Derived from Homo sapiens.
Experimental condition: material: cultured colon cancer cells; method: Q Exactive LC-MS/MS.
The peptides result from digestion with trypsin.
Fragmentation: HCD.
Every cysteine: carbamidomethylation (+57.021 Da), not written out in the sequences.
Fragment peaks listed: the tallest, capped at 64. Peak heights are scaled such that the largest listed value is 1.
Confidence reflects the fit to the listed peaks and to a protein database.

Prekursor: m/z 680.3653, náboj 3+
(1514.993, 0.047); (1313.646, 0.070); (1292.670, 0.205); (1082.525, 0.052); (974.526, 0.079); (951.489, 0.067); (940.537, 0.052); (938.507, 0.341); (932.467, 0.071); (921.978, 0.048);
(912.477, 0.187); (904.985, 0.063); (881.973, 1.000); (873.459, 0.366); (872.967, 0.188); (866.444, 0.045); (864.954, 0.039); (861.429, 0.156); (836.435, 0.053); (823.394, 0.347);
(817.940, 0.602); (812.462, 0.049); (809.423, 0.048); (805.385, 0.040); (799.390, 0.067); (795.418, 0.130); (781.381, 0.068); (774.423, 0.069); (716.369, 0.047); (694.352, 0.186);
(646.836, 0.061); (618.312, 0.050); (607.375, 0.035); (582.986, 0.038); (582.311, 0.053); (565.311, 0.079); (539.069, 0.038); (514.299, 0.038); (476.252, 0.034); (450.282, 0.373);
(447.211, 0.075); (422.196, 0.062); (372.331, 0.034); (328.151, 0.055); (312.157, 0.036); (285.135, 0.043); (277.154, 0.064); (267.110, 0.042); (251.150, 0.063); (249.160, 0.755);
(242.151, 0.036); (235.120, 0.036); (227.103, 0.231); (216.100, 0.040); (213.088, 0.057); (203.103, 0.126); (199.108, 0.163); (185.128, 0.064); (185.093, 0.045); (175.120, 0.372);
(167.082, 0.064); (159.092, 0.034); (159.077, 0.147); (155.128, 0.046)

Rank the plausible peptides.
- YLQSVRPLMKEEDFKR 99%

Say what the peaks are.
881.973 [y(14)(2+)], 249.160 [a(2)], 817.940 [y(13)(2+)], 450.282 [y(3)], 175.120 [y(1)], 873.459 [y(14)-NH3(2+)], 823.394 [y(6)], 938.507 [y(15)(2+)], 1292.670 [y(10)], 872.967 [y(14)-H2O(2+)], 694.352 [y(5)], 565.311 [y(4)], 774.423 [y(12)(2+)], 951.489 [y(7)], 277.154 [b(2)], 646.836 [y(10)(2+)], 940.537 [b(8)-NH3], 1082.525 [y(8)], 809.423 [y(13)-NH3(2+)], 716.369 [y(11)-NH3(2+)], 216.100 [internal-QS], 805.385 [y(6)-H2O], 242.151 [internal-LQ], 476.252 [y(7)(2+)]

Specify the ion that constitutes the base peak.
At m/z 881.973: y(14)(2+), corresponding to the last 14 residues (QSVRPLMKEEDFKR), charge 2+.